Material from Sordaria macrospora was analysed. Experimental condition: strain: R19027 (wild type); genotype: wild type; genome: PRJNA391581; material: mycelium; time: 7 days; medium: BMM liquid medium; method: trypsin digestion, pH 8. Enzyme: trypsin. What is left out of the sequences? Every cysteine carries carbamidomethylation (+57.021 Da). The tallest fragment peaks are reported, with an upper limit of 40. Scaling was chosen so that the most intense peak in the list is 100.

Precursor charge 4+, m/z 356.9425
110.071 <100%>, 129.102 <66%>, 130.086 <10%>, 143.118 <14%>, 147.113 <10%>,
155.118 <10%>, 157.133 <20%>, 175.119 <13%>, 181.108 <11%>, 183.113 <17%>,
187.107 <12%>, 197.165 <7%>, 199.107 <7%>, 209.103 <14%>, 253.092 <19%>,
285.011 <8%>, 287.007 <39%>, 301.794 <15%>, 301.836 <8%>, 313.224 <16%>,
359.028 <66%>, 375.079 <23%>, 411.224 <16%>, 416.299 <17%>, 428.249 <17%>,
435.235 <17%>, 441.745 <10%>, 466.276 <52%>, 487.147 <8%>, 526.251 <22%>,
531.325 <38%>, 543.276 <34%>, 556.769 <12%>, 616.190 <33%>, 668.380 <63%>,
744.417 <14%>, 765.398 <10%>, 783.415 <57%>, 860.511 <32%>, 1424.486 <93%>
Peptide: KALDDVDHDRIK
Assignment confidence: 0.99
Other contenders: none found
Modifications: none | Calculated monoisotopic mass: 1423.7419 Da | Precursor mass error: -0.7 ppm | Explained intensity: 51% | Backbone bonds with an ion: 8 of 11 | Protein match: Uncharacterized protein (SMACR_03336, A0A8S8ZG01) | Protein's organism: Sordaria macrospora | Observed mass: 1423.741 Da | Order not shown by the fragments: K1-L3, R10-I11
Annotation:
110.071 <100%> (Imm-H), 129.102 <66%> (y1-H2O), 130.086 <10%> (y1-NH3), 143.118 <14%> (unassigned), 147.113 <10%> (y1),
155.118 <10%> (unassigned), 157.133 <20%> (unassigned), 175.119 <13%> (unassigned), 181.108 <11%> (unassigned), 183.113 <17%> (b2-NH3),
187.107 <12%> (unassigned), 197.165 <7%> (unassigned), 199.107 <7%> (unassigned), 209.103 <14%> (unassigned), 253.092 <19%> (internal DH),
285.011 <8%> (unassigned), 287.007 <39%> (unassigned), 301.794 <15%> (unassigned), 301.836 <8%> (unassigned), 313.224 <16%> (b3),
359.028 <66%> (unassigned), 375.079 <23%> (unassigned), 411.224 <16%> (b4-NH3), 416.299 <17%> (y3), 428.249 <17%> (b4),
435.235 <17%> (unassigned), 441.745 <10%> (y7^2), 466.276 <52%> (unassigned), 487.147 <8%> (unassigned), 526.251 <22%> (b5-NH3),
531.325 <38%> (y4), 543.276 <34%> (b5), 556.769 <12%> (y9^2), 616.190 <33%> (unassigned), 668.380 <63%> (y5),
744.417 <14%> (unassigned), 765.398 <10%> (y6-H2O), 783.415 <57%> (y6), 860.511 <32%> (unassigned), 1424.486 <93%> (unassigned)